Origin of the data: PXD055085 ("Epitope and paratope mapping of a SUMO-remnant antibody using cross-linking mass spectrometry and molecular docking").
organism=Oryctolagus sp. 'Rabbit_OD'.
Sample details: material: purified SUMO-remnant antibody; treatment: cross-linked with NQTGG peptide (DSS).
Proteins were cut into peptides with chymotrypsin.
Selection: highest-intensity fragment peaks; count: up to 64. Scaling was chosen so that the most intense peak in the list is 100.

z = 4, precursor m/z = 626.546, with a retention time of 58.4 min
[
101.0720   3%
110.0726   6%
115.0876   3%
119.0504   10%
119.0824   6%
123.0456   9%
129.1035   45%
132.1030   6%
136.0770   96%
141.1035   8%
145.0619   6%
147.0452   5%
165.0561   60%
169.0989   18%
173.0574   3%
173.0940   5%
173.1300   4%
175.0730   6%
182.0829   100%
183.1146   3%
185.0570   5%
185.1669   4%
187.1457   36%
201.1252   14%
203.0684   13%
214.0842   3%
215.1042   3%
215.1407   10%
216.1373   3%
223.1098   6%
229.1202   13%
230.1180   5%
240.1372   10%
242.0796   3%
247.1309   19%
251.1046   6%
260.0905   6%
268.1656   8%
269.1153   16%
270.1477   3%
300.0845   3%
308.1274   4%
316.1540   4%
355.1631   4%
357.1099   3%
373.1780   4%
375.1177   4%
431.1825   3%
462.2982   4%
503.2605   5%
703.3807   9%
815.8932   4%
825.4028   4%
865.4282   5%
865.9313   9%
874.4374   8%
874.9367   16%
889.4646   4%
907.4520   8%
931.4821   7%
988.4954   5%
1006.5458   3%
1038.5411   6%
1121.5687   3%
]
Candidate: EKN(deam)GKAEDNYKTTPAVLDSDGSY
How sure: 85%
Modifications: deamidation on N3; Formula: C106H163N27O43; Theoretical neutral mass: 2502.1398 Da; Bonds covered: 6 of 22; Neutral mass: 2502.155 Da
Annotation: 182.0829 y1+, 136.0770 Y immonium, 874.9367 b16++ M+1, 269.1153 y2+, 240.1372 b2-H2O+, 865.9313 b16-NH3++, 874.4374 b16++, 251.1046 y2-H2O+, 260.0905 int SDG, 865.4282 b16-H2O++, 988.4954 b18++, 308.1274 y3-H2O+, 355.1631 b3-H2O+, 373.1780 b3+, 316.1540 int LDS, 375.1177 int DSDG, 815.8932 y15++, 431.1825 int LDSD, 242.0796 int SDG-H2O, 270.1477 int TPA